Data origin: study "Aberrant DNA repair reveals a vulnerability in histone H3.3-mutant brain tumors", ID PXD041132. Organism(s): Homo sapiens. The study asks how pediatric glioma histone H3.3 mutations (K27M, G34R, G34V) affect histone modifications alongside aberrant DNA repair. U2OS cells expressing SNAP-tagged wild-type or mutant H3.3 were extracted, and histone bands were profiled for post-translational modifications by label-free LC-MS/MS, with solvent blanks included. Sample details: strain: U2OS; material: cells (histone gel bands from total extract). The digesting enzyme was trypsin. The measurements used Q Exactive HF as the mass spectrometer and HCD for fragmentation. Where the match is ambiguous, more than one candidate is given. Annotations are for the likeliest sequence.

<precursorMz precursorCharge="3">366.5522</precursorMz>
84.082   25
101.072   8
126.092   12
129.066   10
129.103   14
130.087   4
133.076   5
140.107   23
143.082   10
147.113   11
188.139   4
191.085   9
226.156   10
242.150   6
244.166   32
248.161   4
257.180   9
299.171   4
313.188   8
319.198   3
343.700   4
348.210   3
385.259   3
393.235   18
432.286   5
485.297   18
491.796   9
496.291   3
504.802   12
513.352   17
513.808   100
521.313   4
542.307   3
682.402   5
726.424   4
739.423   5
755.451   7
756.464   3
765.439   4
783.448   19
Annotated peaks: 147.113 -> y1; 244.166 -> y2; 343.700 -> y6^2+; 393.235 -> y7^2+; 485.297 -> y8^2+; 513.808 -> y9^2+; 129.066 -> b2; 313.188 -> b3; 129.103 -> y1-H2O; 130.087 -> y1-NH3; 226.156 -> y2-H2O; 504.802 -> y9-H2O^2+; 101.072 -> a2; 242.150 -> internal GK[+56.0262]; 84.082 -> immonium K-NH3
Peptide: AGK[+56.0262]VRGQTPK
Certainty: 90%
Modified residues: propionylation on K3; Chemical formula: C47H84N16O14; Precursor error: -0.5 ppm; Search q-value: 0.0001; Species: Homo sapiens; Neutral mass: 1096.635 Da